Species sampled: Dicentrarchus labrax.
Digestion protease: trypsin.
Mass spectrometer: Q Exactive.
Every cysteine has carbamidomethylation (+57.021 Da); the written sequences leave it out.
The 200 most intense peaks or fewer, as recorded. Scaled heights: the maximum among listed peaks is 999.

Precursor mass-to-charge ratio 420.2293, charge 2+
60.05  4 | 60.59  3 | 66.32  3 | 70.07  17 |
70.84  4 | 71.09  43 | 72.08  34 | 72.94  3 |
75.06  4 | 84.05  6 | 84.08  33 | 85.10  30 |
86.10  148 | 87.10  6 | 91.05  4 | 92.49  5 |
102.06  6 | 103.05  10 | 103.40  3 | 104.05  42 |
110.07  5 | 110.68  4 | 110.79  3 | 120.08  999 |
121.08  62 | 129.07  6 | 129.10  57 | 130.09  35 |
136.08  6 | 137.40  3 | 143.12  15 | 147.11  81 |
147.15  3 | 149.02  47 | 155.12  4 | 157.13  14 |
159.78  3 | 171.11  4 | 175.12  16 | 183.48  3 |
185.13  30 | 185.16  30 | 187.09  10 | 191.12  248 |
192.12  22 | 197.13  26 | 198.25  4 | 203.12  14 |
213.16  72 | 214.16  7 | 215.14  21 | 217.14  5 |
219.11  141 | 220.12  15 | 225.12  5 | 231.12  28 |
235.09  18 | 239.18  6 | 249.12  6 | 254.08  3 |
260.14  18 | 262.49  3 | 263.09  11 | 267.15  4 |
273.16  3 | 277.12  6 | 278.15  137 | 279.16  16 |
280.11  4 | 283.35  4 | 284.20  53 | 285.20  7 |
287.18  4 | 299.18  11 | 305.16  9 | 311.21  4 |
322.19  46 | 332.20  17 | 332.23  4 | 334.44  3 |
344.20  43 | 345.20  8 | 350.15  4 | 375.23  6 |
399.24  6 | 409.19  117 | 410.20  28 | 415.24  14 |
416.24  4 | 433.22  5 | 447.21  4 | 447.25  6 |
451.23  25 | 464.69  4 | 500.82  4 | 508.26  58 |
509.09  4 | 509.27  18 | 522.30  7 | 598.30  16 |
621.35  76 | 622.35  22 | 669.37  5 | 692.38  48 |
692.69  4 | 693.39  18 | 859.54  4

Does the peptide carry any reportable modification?
No, there is none to report.

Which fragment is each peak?
* 72.08 = Imm-V
* 84.08 = Imm-K-NH3
* 86.10 = Imm-L/I
* 87.10 = Imm-L/I 13C
* 104.05 = Imm-M
* 120.08 = Imm-F
* 121.08 = Imm-F 13C
* 129.10 = y1-H2O
* 130.09 = y1-NH3
* 147.11 = y1
* 157.13 = internal AL-CO
* 185.13 = internal AL
* 185.16 = internal LV-CO
* 191.12 = a2
* 192.12 = a2 13C
* 203.12 = internal VM-CO
* 213.16 = internal LV
* 214.16 = internal LV 13C
* 219.11 = b2
* 220.12 = b2 13C
* 231.12 = internal VM
* 235.09 = internal MM-CO
* 260.14 = y2-H2O
* 263.09 = internal MM
* 278.15 = y2
* 279.16 = y2 13C
* 284.20 = internal ALV
* 285.20 = internal ALV 13C
* 332.20 = b3
* 344.20 = internal LVM
* 345.20 = internal LVM 13C
* 409.19 = y3
* 410.20 = y3 13C
* 415.24 = internal ALVM
* 416.24 = internal ALVM 13C
* 508.26 = y4
* 509.27 = y4 13C
* 621.35 = y5
* 622.35 = y5 13C
* 692.38 = y6
* 693.39 = y6 13C

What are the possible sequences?
FALVMMK
Estimated confidence: 0.99